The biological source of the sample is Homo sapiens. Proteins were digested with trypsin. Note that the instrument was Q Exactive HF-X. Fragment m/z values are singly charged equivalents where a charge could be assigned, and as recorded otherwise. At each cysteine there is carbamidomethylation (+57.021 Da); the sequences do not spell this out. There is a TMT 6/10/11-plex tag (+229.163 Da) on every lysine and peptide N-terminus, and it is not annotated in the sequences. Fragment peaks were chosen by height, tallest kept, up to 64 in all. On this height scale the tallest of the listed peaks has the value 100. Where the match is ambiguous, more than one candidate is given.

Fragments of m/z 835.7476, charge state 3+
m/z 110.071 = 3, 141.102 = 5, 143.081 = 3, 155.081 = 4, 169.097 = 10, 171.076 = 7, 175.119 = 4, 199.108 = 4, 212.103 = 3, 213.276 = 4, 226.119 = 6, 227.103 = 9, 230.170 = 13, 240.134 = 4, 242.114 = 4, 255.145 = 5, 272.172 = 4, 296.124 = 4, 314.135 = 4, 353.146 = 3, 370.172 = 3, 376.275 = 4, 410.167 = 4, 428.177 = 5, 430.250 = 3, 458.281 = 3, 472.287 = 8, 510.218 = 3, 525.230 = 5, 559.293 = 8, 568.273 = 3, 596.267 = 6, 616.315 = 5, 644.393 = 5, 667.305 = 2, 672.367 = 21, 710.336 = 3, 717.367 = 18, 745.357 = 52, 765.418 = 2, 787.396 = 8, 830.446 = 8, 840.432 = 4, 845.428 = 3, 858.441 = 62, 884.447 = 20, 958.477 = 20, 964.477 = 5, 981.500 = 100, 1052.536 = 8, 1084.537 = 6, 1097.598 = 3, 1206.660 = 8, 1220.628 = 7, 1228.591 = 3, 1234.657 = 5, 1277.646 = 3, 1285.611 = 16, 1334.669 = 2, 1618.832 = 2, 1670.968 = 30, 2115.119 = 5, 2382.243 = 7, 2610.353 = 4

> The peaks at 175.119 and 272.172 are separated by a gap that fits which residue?
The residue mass of proline (P) is 97.053, which matches the gap of 97.053.

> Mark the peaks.
  175.119 y1+
  272.172 y2+
  472.287 y4+
  672.367 y6+
  787.396 y7+
  884.447 y8+
  981.500 y9+
  1052.536 y10+
  1220.628 y12+
  1277.646 y13+
  1334.669 y14+
  430.250 b2+
  559.293 b3+
  616.315 b4+
  745.357 b5+
  858.441 b6+
  1084.537 b8+
  1228.591 b10+
  1285.611 b11+
  255.145 y2-NH3+
  964.477 y9-NH3+
  840.432 b6-H2O+
  717.367 a5+
  830.446 a6+
  141.102 internal-PA-CO
  143.081 internal-AA
  155.081 internal-GP
  169.097 internal-PA
  199.108 internal-PE-CO
  212.103 internal-GGP
  226.119 internal-GPA
  227.103 internal-PE
  240.134 internal-PAA
  296.124 internal-PES-H2O
  314.135 internal-PES
  428.177 internal-PESGG
  510.218 internal-PPDAE
  525.230 internal-PESGGP
  230.170 tag ion

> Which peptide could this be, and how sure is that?
EAEGELPESGGPAAPPDAELSPR
Chance of being right: 0.99
Could also be: -

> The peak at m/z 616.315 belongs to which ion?
Ion b4+ is the peak at m/z 616.315: the first 4 residues (EAEG), charge 1+.

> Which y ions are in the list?
y1, y2, y4, y6, y7, y8, y9, y10, y12, y13 and y14.

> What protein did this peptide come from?
Beta/gamma crystallin domain-containing protein 1 (CRYBG1, Q9Y4K1), residues 192 to 214.

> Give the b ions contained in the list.
b2, b3, b4, b5, b6, b8, b10 and b11.